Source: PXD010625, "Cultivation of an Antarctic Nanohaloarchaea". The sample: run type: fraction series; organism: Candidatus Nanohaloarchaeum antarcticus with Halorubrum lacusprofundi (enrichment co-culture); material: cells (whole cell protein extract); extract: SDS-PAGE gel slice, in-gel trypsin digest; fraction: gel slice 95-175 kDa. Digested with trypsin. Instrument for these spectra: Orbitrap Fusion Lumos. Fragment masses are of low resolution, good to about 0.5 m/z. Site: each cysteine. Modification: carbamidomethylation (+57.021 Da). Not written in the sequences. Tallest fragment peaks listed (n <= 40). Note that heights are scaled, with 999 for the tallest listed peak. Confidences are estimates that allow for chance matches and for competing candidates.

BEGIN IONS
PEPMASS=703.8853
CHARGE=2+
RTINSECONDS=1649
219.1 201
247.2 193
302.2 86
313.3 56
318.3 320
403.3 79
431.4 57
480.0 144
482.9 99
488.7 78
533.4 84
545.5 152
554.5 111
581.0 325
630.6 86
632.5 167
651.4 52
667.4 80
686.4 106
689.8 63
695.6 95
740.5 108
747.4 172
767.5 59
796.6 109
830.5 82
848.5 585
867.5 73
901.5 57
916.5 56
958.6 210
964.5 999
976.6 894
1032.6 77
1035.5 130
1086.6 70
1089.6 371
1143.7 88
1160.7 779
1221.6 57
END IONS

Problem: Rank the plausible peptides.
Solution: {"FVAIQTDVTERK": "99%"}

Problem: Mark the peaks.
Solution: 976.6: y8 | 1160.7: y10 | 848.5: y7 | 1089.6: y9 | 581.0: y10++ | 318.3: b3 | 958.6: b9-NH3 or y8-H2O | 219.1: a2 | 247.2: b2 | 747.4: y6 | 632.5: y5 | 545.5: y9++ | 480.0: y8-H2O++ | 1143.7: y10-NH3 | 630.6: y11++ | 533.4: y4 | 830.5: y7-H2O | 403.3: a4 | 488.7: y8++ | 1086.6: b10-H2O | 431.4: b4

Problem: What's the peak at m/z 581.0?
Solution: The peak at m/z 581.0 is assigned to y10++, which represents the last 10 residues (AIQTDVTERK), charge 2+.

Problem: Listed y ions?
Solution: y4, y5, y6, y7, y8, y9, y10 and y11.

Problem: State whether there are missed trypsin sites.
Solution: Missed cleavage count: 1; located after R11.

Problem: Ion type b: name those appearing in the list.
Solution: b2, b3 and b4.